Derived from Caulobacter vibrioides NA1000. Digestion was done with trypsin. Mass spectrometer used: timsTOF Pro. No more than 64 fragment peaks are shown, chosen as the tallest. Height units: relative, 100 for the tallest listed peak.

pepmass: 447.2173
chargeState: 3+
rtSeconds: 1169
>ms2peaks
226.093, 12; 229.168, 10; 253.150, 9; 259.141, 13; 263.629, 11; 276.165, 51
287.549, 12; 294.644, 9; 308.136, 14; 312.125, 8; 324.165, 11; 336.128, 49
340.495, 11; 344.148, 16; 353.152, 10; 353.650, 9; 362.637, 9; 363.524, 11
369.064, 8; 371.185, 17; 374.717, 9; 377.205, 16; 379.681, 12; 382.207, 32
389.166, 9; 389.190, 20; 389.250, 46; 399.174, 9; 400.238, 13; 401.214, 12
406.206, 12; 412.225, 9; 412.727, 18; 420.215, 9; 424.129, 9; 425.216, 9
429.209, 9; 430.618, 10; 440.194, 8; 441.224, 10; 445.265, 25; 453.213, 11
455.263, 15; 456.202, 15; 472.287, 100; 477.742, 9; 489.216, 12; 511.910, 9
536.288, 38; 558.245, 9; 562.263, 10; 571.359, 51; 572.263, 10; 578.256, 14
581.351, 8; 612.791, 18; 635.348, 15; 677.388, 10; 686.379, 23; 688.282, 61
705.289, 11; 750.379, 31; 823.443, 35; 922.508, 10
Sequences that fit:
- ESHVHDVM[Oxidation]ITR (prob. 99%)
Chemical formula: C55H90N18O19S
Calculated monoisotopic mass: 1338.6350 Da
Precursor mass error: -3.7 ppm
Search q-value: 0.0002
Species: Caulobacter vibrioides
Measured neutral mass: 1338.630 Da
Assigned peaks: 472.29 -> y4-CH4SO; 276.17 -> y2; 336.13 -> b3-H2O; 389.25 -> y3; 536.29 -> y4; 823.44 -> y7-CH4SO; 750.38 -> y6; 686.38 -> y6-CH4SO; 344.15 -> b6-H2O²⁺; 635.35 -> y5; 259.14 -> y2-NH3; 489.22 -> int. HVHD; 324.17 -> int. SHV; 705.29 -> b6; 453.21 -> b4; 572.26 -> b5-H2O; 922.51 -> y8-CH4SO; 353.15 -> b6²⁺; 425.22 -> a4